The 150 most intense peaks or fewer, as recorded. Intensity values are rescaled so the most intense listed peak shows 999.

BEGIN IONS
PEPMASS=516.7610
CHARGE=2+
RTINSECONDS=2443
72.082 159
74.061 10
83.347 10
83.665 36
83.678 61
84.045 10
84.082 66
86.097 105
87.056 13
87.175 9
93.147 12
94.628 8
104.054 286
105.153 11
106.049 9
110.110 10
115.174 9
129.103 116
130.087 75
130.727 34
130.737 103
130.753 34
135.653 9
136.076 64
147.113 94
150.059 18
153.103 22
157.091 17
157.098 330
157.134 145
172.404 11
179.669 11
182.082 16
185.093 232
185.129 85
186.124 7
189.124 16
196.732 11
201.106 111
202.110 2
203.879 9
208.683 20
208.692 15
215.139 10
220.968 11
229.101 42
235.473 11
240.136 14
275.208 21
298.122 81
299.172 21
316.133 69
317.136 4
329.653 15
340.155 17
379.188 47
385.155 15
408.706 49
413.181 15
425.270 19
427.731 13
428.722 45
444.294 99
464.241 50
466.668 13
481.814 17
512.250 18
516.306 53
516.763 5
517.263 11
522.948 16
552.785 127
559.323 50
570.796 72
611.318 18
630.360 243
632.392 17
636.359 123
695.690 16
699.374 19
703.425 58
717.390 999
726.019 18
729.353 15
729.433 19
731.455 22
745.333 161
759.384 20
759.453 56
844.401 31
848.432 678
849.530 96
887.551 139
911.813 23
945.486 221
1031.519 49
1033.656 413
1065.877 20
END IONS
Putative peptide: SPMSADRVVA [0.99]
Modified residues: none
Formula: C42H73N13O15S
Theoretical neutral mass: 1031.5070 Da
Precursor error: +0.5 ppm
Intensity explained: 56%
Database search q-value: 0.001
Ion assignments: imm V = 72.082, imm M = 104.054, a2 = 157.098, b2 = 185.093, y2 = 189.124, internal PM-CO = 201.106, internal PM-CO iso1 = 202.110, internal PM = 229.101, b3-H2O = 298.122, b3 = 316.133, b3 iso1 = 317.136, b4-H2O = 385.155, y4 = 444.294, y9-H2O++ = 464.241, parent++ = 516.763, y5 = 559.323, y6 = 630.360, y7-H2O = 699.374, y7 = 717.390, b7 = 745.333, b8 = 844.401, y8 = 848.432, y9 = 945.486

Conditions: Sample organism: Homo sapiens. Conditions of this sample: material: ovarian tumor tissue; clinical group: high-grade serous ovarian carcinoma; extract: MHC class I immunoprecipitated peptides (W6/32). Digestion protocol: none (no protease). The peptides were measured on Q Exactive HF.